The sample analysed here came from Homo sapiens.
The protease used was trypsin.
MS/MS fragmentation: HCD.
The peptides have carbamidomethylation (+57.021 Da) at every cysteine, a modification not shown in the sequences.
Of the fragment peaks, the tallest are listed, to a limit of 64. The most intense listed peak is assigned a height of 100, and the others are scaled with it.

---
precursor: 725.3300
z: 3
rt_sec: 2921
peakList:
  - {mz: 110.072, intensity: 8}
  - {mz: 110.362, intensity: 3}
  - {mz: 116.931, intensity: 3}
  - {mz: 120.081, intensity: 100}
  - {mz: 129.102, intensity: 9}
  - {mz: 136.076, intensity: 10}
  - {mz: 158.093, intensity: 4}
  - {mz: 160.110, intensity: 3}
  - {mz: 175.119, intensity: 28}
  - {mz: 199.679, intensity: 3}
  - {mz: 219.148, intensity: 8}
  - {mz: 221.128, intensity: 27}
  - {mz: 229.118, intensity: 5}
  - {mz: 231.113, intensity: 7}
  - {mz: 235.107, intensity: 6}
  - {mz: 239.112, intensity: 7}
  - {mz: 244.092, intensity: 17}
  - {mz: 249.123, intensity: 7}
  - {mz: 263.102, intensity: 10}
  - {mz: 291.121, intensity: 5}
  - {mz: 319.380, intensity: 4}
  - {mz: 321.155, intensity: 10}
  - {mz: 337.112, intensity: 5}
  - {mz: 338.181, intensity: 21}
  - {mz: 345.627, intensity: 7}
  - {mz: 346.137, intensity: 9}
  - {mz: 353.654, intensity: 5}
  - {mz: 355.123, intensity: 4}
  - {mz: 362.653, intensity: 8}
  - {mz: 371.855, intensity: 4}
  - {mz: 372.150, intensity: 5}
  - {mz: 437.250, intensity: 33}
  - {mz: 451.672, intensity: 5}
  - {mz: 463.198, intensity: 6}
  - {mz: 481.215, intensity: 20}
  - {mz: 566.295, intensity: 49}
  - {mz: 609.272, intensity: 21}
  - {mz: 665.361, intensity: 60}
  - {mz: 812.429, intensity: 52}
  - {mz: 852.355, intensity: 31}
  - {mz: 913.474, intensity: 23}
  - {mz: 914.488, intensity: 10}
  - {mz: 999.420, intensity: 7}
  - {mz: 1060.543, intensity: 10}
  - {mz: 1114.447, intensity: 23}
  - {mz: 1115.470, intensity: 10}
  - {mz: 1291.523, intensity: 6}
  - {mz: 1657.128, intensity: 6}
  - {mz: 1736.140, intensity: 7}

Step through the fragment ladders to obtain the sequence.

Charge 3+ and m/z 725.3300 put the neutral mass of the precursor at 2172.968 Da.

Reading from the C-terminal end, the y series starts at water plus a proton (19.018):
y1 175.119: +156.101 = R
y2 338.181: +163.062 = Y
y3 437.250: +99.069 = V
y4 566.295: +129.045 = E
y5 665.361: +99.066 = V
y6 812.429: +147.068 = F
y7 913.474: +101.045 = T
y8 1060.543: +147.069 = F
From the end of the y ladder to the whole peptide (MH+): 1113.43 = a gap (residues unknown)

In the b series, reading runs from the N-terminus and begins at a proton (1.007):
b2 239.112: +238.105 = a mass that would fit H + T
b4 481.215: +242.103 = a mass that would fit N + Q
b5 609.272: +128.057 = Q
b7 852.355: +243.083 = a mass that would fit D + Q, or E + N, or G + W
b8 999.420: +147.065 = F
b9 1114.447: +115.027 = D

Combined: {238.105}{242.103}Q{243.083}FDFTFVEVYR. These steps give only the mass of each gap.

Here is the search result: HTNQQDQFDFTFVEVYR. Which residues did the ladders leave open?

The gap of 238.105 is HT, calculated 238.107.
The gap of 242.103 is NQ, calculated 242.102.
The gap of 243.083 is DQ, calculated 243.086.
Peptide mass: 2172.986 Da (calculated).

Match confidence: 90%
Peaks accounted for:
175.119  y1
338.181  y2
437.250  y3
566.295  y4
665.361  y5
812.429  y6
913.474  y7
1060.543  y8
239.112  b2
481.215  b4
609.272  b5
362.653  b6 2+
852.355  b7
999.420  b8
1114.447  b9
158.093  y1-NH3
321.155  y2-NH3
463.198  b4-H2O
221.128  int FT-CO
229.118  int VE
231.113  int FT-H2O
235.107  int FD-CO
244.092  int QD
249.123  int FT
263.102  int FD
372.150  int QQD
110.072  imm H
120.081  imm F
136.076  imm Y